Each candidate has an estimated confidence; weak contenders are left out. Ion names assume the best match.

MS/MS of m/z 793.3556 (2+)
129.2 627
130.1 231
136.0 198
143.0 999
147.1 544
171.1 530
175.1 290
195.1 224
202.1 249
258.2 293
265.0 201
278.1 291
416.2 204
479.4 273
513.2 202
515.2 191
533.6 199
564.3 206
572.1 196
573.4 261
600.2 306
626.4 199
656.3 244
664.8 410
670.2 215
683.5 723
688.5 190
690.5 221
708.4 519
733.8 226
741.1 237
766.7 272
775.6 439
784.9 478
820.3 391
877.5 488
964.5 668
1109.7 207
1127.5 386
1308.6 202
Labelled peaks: 129.2: y1-H2O+, 136.0: imm(Y), 147.1: y1+, 171.1: b2+, 258.2: b3+, 278.1: y2+, 479.4: y4+, 564.3: y10++, 626.4: y5+, 664.8: y12++, 683.5: y6+, 708.4: y13++, 820.3: y7+, 877.5: y8+, 964.5: y9+, 1127.5: y10+, 1308.6: b13+
Sequences that fit:
1) GISSNYSGHGFSNMK [99%]
Modified residues: none
Chemical formula: C67H100N20O23S
Error: -1.5 ppm
Explained intensity: 52%
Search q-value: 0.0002
Protein match: Cytochrome bo(3) ubiquinol oxidase subunit 2 (cyoA, P57544)
Location: 196-210
Residues whose order the peaks leave open: G1-I2, S4-N5, S12-N13

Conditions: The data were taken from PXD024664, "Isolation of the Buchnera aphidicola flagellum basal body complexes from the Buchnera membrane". Sample: Buchnera aphidicola str. APS (Acyrthosiphon pisum). Sample conditions: strain: APS (symbiont of Acyrthosiphon pisum); material: Buchnera cells isolated from pea aphids; host: Acyrthosiphon pisum line LSR1, 4th instar. The proteins underwent trypsin digestion. Spectra were acquired on Orbitrap Fusion. Low-resolution MS/MS; allow 0.5 m/z on fragment masses.